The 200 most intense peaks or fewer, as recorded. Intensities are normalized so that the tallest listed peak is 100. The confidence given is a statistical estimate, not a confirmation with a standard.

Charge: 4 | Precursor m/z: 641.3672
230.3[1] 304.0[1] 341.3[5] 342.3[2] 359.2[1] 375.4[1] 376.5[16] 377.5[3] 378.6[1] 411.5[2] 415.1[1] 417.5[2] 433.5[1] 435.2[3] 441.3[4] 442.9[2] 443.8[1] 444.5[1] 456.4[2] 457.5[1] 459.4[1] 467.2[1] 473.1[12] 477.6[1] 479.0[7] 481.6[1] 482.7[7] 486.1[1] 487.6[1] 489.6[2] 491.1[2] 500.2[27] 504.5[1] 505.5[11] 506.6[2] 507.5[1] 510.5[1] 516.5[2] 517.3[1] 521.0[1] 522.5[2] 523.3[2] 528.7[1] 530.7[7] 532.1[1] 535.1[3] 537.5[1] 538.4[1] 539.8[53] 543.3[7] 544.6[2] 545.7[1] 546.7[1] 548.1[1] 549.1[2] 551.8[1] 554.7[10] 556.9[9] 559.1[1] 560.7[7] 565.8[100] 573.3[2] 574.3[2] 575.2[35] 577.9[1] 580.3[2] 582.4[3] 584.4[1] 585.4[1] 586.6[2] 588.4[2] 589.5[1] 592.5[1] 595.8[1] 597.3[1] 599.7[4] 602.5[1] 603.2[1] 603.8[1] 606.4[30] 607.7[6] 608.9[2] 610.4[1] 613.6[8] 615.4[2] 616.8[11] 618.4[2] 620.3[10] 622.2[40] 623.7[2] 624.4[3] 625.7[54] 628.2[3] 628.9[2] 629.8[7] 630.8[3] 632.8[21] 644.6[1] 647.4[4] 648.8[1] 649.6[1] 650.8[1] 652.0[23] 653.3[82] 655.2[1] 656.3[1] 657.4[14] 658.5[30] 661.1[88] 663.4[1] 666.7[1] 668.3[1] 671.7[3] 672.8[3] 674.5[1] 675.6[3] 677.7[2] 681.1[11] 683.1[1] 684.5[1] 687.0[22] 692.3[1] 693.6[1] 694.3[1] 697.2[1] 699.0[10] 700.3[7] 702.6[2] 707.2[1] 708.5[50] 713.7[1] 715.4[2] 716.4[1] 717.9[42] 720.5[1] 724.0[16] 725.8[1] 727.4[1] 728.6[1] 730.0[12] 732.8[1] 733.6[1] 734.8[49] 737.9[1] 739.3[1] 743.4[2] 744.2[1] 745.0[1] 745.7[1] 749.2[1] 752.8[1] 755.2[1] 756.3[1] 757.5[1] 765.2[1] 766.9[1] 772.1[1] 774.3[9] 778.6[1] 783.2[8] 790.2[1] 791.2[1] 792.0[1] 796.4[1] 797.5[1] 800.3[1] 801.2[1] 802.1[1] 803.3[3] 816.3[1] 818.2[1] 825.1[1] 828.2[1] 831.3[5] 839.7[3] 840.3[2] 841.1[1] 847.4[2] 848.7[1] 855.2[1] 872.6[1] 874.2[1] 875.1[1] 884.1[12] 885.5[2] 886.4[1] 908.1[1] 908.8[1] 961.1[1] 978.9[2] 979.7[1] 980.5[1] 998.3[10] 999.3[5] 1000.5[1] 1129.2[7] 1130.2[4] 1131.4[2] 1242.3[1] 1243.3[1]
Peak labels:
| m/z | ion |
|---|---|
| 376.5 | y1 |
| 505.5 | y2 |
| 606.4 | y3 |
| 539.8 | y5^2 |
| 575.2 | y6^2 |
| 625.7 | y7^2 |
| 661.1 | y8^2 |
| 717.9 | y9^2 |
| 783.2 | y10^2 |
| 840.3 | y11^2 |
| 543.3 | b3 |
| 658.5 | b4 |
| 500.2 | b7^2 |
| 622.2 | b9^2 |
| 657.4 | b10^2 |
| 652.0 | y8-H2O^2 |
| 774.3 | y10-H2O^2 |
| 699.0 | b11-H2O^2 |
| 734.8 | b12-H2O^2 |
| 377.5 | y1 M+1 |
| 506.6 | y2 M+1 |
Possible identities:
1. [TMT6plex]-TLVDPENMLATANK[TMT6plex]TEK[TMT6plex] - high, 99%
PTMs: a TMT 6/10/11-plex tag on the N-terminus, a TMT 6/10/11-plex tag on K14 and a TMT 6/10/11-plex tag on K17
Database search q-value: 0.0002
Protein match: Serine/threonine-protein phosphatase 4 regulatory subunit 3A (PPP4R3A, Q6IN85)
Protein positions: 454-470
Stretches of unproven order: T1-V3, P5-E6, N13-K14

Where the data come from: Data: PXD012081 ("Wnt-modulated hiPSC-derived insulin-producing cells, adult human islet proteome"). This one is from Homo sapiens. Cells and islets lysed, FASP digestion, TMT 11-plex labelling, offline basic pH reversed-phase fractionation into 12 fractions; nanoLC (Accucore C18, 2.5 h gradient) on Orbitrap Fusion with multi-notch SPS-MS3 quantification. Experimental condition: run type: fraction series; material: hiPSC-derived pancreatic endocrine cells and adult pancreatic islets (mixed in TMT pool); extract: basic pH reversed-phase peptide fraction. Digestion of the proteins employed trypsin. Instrument = Orbitrap Fusion; fragmentation = CID. Fragments were measured at unit resolution, so match them within 0.5 m/z.